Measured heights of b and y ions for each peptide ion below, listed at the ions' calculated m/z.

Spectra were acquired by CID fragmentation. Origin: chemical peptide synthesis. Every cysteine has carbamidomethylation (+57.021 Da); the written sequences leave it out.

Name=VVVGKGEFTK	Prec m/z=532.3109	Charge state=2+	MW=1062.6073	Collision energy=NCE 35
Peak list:
[199.144,17.0] b2
[248.160,2.0] y2
[298.213,3.0] b3
[355.234,4.0] b4
[383.708,3.0] y7 2+
[395.229,6.0] y3
[433.243,100.0] y8 2+
[483.329,20.0] b5
[524.271,12.0] y4
[581.293,20.0] y5
[669.393,6.0] b7
[709.388,5.0] y6
[766.409,36.0] y7
[816.461,3.0] b8
[865.478,54.0] y8
[917.509,7.0] b9
//

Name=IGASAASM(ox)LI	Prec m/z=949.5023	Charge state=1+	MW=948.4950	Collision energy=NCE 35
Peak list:
[392.221,2.6] y3
[400.219,2.6] b5
[471.256,12.8] b6
[479.253,12.8] y4
[550.291,11.5] y5
[558.288,3.8] b7
[621.328,10.3] y6
[705.324,41.0] b8
[708.360,15.4] y7
[779.397,9.0] y8
[818.408,100.0] b9
[836.418,14.1] y9
//

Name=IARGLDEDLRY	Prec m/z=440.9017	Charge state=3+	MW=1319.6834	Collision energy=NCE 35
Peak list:
[169.595,3.0] y2 2+
[171.118,5.0] b3 2+
[182.081,40.0] y1
[185.128,12.0] b2
[199.629,8.0] b4 2+
[226.137,4.0] y3 2+
[256.171,5.0] b5 2+
[283.650,11.0] y4 2+
[313.685,46.0] b6 2+
[338.182,36.0] y2
[341.230,13.0] b3
[348.172,9.0] y5 2+
[378.206,48.0] b7 2+
[398.251,6.0] b4
[405.685,27.0] y6 2+
[435.719,3.0] b8 2+
[451.266,64.0] y3
[462.227,2.0] y7 2+
[490.738,3.0] y8 2+
[492.261,4.0] b9 2+
[511.335,45.0] b5
[566.293,100.0] y4
[568.788,83.0] y9 2+
[570.312,99.0] b10 2+
[604.307,10.0] y10 2+
[626.362,39.0] b6
[695.336,26.0] y5
[755.405,10.0] b7
[810.363,8.0] y6
[870.432,5.0] b8
//

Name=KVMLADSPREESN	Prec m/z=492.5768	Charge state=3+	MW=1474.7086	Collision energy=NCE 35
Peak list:
[220.093,7.3] y2
[329.683,2.1] b6 2+
[359.211,3.1] b3
[366.170,11.5] y6 2+
[373.199,15.6] b7 2+
[409.686,10.4] y7 2+
[467.199,6.2] y8 2+
[472.295,8.3] b4
[478.178,3.1] y4
[499.776,5.2] b9 2+
[502.718,2.1] y9 2+
[543.332,5.2] b5
[559.260,1.0] y10 2+
[564.298,4.2] b10 2+
[624.780,1.0] y11 2+
[628.819,36.5] b11 2+
[634.279,1.0] y5
[658.359,11.5] b6
[672.335,100.0] b12 2+
[674.314,5.2] y12 2+
[731.332,10.4] y6
[745.391,8.3] b7
[818.364,1.0] y7
//

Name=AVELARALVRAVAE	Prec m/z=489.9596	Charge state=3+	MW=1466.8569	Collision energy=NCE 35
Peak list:
[148.060,3.0] y1
[171.113,6.0] b2
[219.098,6.0] y2
[300.155,2.0] b3
[320.692,1.0] b6 2+
[356.211,2.0] b7 2+
[412.753,5.0] b8 2+
[413.239,4.0] b4
[462.287,6.0] b9 2+
[484.277,1.0] b5
[528.320,8.0] y10 2+
[540.338,2.0] b10 2+
[545.304,2.0] y5
[575.856,3.0] b11 2+
[584.862,14.0] y11 2+
[625.391,25.0] b12 2+
[640.378,5.0] b6
[644.373,6.0] y6
[649.383,100.0] y12 2+
[660.909,39.0] b13 2+
[698.917,1.0] y13 2+
[711.415,2.0] b7
[828.494,1.0] y8
//

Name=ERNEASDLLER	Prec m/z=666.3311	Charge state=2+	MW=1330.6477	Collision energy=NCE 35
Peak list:
[286.151,4.0] b2
[304.162,2.0] y2
[400.194,5.0] b3
[401.670,2.0] b7 2+
[417.246,4.0] y3
[458.212,1.0] b8 2+
[466.738,2.0] y8 2+
[514.754,1.0] b9 2+
[529.237,11.0] b4
[530.330,79.0] y4
[579.275,2.0] b10 2+
[600.274,3.0] b5
[601.810,100.0] y10 2+
[645.357,8.0] y5
[687.306,2.0] b6
[732.389,8.0] y6
[802.333,59.0] b7
[803.426,46.0] y7
[915.417,7.0] b8
[932.468,5.0] y8
[1028.501,7.0] b9
[1046.511,12.0] y9
[1157.543,16.0] b10
//

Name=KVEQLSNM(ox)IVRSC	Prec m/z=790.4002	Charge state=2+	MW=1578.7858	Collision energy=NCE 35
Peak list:
[357.213,18.2] b3
[422.182,81.8] y3
[521.250,45.5] y4
[598.356,18.2] b5
[612.297,18.2] y10 2+
[634.334,27.3] y5
[657.864,63.6] b11 2+
[685.388,9.1] b6
[701.380,81.8] b12 2+
[726.353,18.2] y12 2+
[781.370,63.6] y6
[895.412,27.3] y7
[982.444,100.0] y8
[1059.550,18.2] b9
[1095.529,54.5] y9
[1158.619,45.5] b10
[1223.587,36.4] y10
[1352.630,36.4] y11
[1451.698,18.2] y12
//

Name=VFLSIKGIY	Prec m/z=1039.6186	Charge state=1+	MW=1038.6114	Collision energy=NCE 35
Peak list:
[360.228,1.0] b3
[447.260,3.0] b4
[480.282,11.0] y4
[560.344,8.0] b5
[593.366,2.0] y5
[680.398,3.0] y6
[688.439,5.0] b6
[745.461,23.0] b7
[793.482,2.0] y7
[858.545,100.0] b8
//

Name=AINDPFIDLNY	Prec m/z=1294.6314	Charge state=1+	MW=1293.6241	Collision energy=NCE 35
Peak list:
[414.198,4.0] b4
[511.251,2.0] b5
[524.235,2.0] y4
[637.319,3.0] y5
[658.320,24.0] b6
[771.404,74.0] b7
[881.440,77.0] y7
[886.430,56.0] b8
[996.467,10.0] y8
[999.515,100.0] b9
[1110.510,12.0] y9
[1113.557,86.0] b10
//

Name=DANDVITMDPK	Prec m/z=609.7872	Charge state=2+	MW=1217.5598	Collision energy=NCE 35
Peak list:
[187.071,2.0] b2
[244.166,34.0] y2
[301.114,5.0] b3
[359.193,41.0] y3
[416.141,20.0] b4
[490.233,17.0] y4
[515.210,58.0] b5
[516.755,25.0] y9 2+
[552.274,2.0] y10 2+
[591.281,81.0] y5
[628.294,28.0] b6
[704.365,100.0] y6
[729.341,10.0] b7
[803.433,38.0] y7
[860.382,31.0] b8
[918.460,17.0] y8
[975.409,31.0] b9
[1032.503,18.0] y9
//

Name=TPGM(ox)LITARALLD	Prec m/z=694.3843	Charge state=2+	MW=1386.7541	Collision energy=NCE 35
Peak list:
[247.129,10.4] y2
[256.129,3.0] b3
[360.213,19.4] y3
[403.165,13.4] b4
[431.250,7.5] y4
[479.263,55.2] b9 2+
[493.306,1.5] y9 2+
[514.781,41.8] b10 2+
[516.249,13.4] b5
[566.823,4.5] y10 2+
[571.324,64.2] b11 2+
[587.351,23.9] y5
[595.334,20.9] y11 2+
[627.866,100.0] b12 2+
[629.333,17.9] b6
[643.860,28.4] y12 2+
[658.388,25.4] y6
[730.380,3.0] b7
[759.436,74.6] y7
[801.417,4.5] b8
[872.520,50.7] y8
[957.519,22.4] b9
[985.604,35.8] y9
[1028.556,56.7] b10
[1132.639,4.5] y10
[1141.640,26.9] b11
[1189.661,11.9] y11
//

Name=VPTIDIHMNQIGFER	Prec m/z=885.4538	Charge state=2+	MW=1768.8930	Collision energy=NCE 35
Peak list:
[298.176,2.0] b3
[304.162,2.0] y2
[411.260,3.0] b4
[451.230,5.0] y3
[497.742,1.0] y8 2+
[508.251,33.0] y4
[526.287,20.0] b5
[566.272,10.0] y9 2+
[621.336,22.0] y5
[622.814,19.0] y10 2+
[639.371,8.0] b6
[680.327,11.0] y11 2+
[733.877,2.0] b13 2+
[736.869,11.0] y12 2+
[749.394,15.0] y6
[776.430,20.0] b7
[787.393,33.0] y13 2+
[835.920,23.0] y14 2+
[863.437,37.0] y7
[907.471,14.0] b8
[994.477,62.0] y8
[1021.514,5.0] b9
[1131.536,100.0] y9
[1149.572,10.0] b10
[1244.620,39.0] y10
[1262.656,16.0] b11
[1319.678,4.0] b12
[1359.647,30.0] y11
[1466.746,3.0] b13
[1472.731,7.0] y12
[1573.779,7.0] y13
[1595.789,5.0] b14
//

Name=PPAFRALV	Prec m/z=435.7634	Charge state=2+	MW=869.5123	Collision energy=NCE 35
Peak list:
[195.113,3.0] b2
[266.150,1.0] b3
[285.163,1.0] b5 2+
[320.682,2.0] b6 2+
[377.224,9.0] b7 2+
[387.237,100.0] y7 2+
[458.309,2.0] y4
[605.377,11.0] y5
[676.414,20.0] y6
[753.441,1.0] b7
[773.467,47.0] y7
//